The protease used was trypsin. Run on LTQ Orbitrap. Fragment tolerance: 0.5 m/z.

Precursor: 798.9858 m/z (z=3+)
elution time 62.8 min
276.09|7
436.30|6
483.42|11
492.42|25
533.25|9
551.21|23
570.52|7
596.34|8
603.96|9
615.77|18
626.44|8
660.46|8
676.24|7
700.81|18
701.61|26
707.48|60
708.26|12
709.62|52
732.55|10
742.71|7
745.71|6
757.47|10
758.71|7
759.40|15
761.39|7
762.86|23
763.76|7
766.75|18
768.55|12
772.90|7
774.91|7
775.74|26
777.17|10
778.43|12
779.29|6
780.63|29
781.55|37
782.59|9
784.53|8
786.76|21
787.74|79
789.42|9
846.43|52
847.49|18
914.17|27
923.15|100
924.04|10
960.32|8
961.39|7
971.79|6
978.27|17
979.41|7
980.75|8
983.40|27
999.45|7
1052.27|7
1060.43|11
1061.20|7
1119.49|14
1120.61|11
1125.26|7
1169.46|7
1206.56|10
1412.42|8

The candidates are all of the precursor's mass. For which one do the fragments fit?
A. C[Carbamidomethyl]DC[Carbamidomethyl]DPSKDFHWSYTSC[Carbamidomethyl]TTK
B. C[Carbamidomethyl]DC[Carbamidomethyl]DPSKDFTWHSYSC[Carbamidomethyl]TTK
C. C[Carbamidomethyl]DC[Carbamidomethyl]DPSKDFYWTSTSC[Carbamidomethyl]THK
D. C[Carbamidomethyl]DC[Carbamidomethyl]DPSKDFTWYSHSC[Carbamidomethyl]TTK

Which one? B, C[Carbamidomethyl]DC[Carbamidomethyl]DPSKDFTWHSYSC[Carbamidomethyl]TTK. How many b and y ions match? 12 for A, 18 for B, 10 for C and 15 for D.

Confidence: near certain, 99%
Labelled peaks: 276.09 b2, 436.30 b3, 492.42 y8++, 533.25 b4-H2O, 551.21 b4, 596.34 y5, 615.77 y15+++, 709.62 y11++, 745.71 y18+++, 759.40 y6, 775.74 b12++, 846.43 y7, 847.49 y7 M+1, 914.17 y15-H2O++, 923.15 y15++, 960.32 b8-H2O, 978.27 b8, 979.41 b8 M+1, 980.75 y16++, 983.40 y8, 1060.43 y17++, 1169.46 y9